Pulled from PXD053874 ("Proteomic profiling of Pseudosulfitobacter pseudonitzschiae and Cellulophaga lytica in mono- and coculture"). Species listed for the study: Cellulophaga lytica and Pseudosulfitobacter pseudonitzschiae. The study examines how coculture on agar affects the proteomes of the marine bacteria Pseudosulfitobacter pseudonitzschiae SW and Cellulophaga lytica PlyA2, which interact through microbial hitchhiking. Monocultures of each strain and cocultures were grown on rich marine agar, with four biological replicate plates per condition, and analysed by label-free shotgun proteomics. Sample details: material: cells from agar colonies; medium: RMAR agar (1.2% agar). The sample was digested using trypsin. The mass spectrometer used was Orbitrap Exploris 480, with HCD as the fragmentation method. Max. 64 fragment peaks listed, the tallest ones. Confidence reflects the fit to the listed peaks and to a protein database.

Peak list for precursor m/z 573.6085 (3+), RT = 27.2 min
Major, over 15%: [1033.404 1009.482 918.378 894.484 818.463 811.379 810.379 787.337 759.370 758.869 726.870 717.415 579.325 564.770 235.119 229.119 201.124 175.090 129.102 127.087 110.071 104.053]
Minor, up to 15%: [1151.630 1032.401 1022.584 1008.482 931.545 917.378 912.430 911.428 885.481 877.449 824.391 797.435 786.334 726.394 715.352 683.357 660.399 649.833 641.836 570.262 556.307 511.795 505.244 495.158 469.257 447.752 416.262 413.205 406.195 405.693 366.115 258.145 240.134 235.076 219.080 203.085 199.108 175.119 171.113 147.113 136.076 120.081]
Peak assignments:
* 175.119 = y_1
* 416.262 = y_3
* 579.325 = y_4
* 726.394 = y_5
* 797.435 = y_6
* 894.484 = y_7
* 447.752 = y_7^2
* 1022.584 = y_8
* 511.795 = y_8^2
* 1151.630 = y_9
* 641.836 = y_10^2
* 715.352 = y_11^2
* 758.869 = y_12^2
* 824.391 = y_13^2
* 203.085 = b_2
* 877.449 = y_7-NH3
* 683.357 = y_11-CH4SO^2
* 726.870 = y_12-CH4SO^2
* 175.090 = a_2
* 366.115 = internal MSM[+15.9949]
* 495.158 = internal SM[+15.9949]ME
* 104.053 = Imm-M
* 120.081 = Imm-F
* 136.076 = Imm-Y
* 759.370 = y_12^2+i
Proposed peptide: AMSM[+15.9949]MEKPAFYQLR (0.55) or AMSMM[+15.9949]EKPAFYQLR (0.45)
Positional isomers that this scan does not fully resolve.
Protein match: Uncharacterized protein (Celly_3159, F0RE21); Species: Cellulophaga lytica
Apparently also in the isolation window: HPTPEDFFR, 2+, precursor 573.28. Ions: b_2 235.119, y_3 469.257, y_6 810.379, y_7 911.428, y_8 1008.482